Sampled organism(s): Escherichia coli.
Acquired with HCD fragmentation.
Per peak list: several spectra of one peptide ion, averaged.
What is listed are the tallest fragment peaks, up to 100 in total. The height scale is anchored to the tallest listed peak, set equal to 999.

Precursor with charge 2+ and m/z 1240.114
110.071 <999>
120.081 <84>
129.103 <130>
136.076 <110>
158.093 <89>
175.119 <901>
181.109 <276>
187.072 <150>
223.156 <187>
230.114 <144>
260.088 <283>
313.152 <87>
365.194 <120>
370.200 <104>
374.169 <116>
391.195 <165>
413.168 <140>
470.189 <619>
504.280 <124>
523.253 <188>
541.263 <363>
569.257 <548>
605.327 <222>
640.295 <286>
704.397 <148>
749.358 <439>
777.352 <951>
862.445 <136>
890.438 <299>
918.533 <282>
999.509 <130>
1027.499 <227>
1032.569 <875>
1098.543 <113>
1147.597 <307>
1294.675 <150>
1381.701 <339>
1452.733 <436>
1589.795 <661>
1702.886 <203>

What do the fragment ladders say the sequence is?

The precursor ion at m/z 1240.114 carries charge 2+, so its neutral mass is 2478.213 Da.

y ladder (C-terminus first), start = water + proton (19.018):
y1 175.119: +156.101 = R
y3 391.195: +216.076 = a mass that would fit C + L/I, or D + T, or E + S
y4 504.280: +113.085 = L/I
y5 605.327: +101.047 = T
y6 704.397: +99.070 = V
y8 918.533: +214.136 = a mass that would fit L/I + T
y9 1032.569: +114.036 = N
y10 1147.597: +115.028 = possibly D
y11 1294.675: +147.078 = F
y12 1381.701: +87.026 = S
y13 1452.733: +71.032 = A
y14 1589.795: +137.062 = H
y15 1702.886: +113.091 = L/I
From: last y ion; to: whole peptide (MH+); difference: 776.33 = a stretch of undetermined residues

b ions in order from the N-terminus, measured from a proton (1.007):
b ion 413.168: +412.161 = a stretch of undetermined residues
b ion 470.189: +57.021 = G
b ion 569.257: +99.068 = V
b ion 640.295: +71.038 = A
b ion 777.352: +137.057 = H
b ion 890.438: +113.086 = L/I
b ion 1027.499: +137.061 = H
b ion 1098.543: +71.044 = A

So far the sequence reads (412.161 Da)GVAHLHASF(115.028 Da)N(214.136 Da)VTL(216.076 Da)R, with masses in place of the unread parts. L stands for leucine or isoleucine, which have the same mass.

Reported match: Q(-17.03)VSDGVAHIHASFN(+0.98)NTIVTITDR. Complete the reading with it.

The gap of 412.161 is Q(-17.03)VSD, calculated 412.159.
The gap of 115.028 is N(+0.98), calculated 115.027.
The gap of 214.136 is TI, calculated 214.132.
The gap of 216.076 is TD, calculated 216.075.
The peptide's calculated mass is 2478.214 Da.

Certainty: 95%
Labelled peaks: H immonium 110.07, b8+ 777.35, y1+ 175.12, y9+ 1032.57, y14+ 1589.80, b5+ 470.19, b6+ 569.26, a8+ 749.36, y13+ 1452.73, b11-NH3++ 541.26, y12+ 1381.70, y10+ 1147.60, b9+ 890.44, b7+ 640.30, int. SDG 260.09, y8+ 918.53, b10+ 1027.50, y5+ 605.33, y15+ 1702.89, y3+ 391.20, y11+ 1294.68, y6+ 704.40, b4+ 413.17, a9+ 862.45, a10+ 999.51, y4+ 504.28, int. GVAH 365.19, y3-NH3+ 374.17, b11+ 1098.54, y1-NH3+ 158.09, F immonium 120.08